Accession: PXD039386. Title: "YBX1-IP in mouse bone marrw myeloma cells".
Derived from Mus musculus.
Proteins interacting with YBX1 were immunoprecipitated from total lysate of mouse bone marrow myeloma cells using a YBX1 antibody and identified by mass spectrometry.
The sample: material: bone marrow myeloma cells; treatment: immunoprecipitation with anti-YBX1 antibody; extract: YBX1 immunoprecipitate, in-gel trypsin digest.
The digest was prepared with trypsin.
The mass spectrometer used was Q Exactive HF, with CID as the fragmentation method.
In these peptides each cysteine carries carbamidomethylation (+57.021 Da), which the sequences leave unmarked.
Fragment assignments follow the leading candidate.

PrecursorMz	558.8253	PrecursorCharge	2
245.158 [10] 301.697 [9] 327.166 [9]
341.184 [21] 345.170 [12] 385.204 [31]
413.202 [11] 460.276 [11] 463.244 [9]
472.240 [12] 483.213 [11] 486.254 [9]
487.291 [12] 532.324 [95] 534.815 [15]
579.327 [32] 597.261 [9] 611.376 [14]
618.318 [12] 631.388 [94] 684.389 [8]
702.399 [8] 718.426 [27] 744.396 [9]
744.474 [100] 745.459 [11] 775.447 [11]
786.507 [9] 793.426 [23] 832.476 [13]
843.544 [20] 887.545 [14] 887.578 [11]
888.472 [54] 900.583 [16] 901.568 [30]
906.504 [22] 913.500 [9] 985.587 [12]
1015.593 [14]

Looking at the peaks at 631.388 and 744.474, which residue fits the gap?
The gap is 113.086, which matches leucine or isoleucine (L/I), residue mass 113.084.

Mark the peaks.
ion	m/z
y4	532.324
y5 +V	631.388
y6 +L	744.474
y7 +V	843.544
y9 +N[Deamidated]G	1015.593
b5	486.254

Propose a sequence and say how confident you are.
TN[Deamidated]GVLVFIPR
Chance of being right: 0.98
Alternatives: -

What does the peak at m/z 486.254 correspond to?
Ion: b5. m/z: 486.254. Corresponds to the first 5 residues (TNGVL), charge 1+.

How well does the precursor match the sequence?
The theoretical value, m/z 558.8242, yields a relative error of +1.9 ppm.

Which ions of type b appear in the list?
b5.

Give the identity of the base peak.
m/z 744.474, ion y6, the last 6 residues (LVFIPR), charge 1+.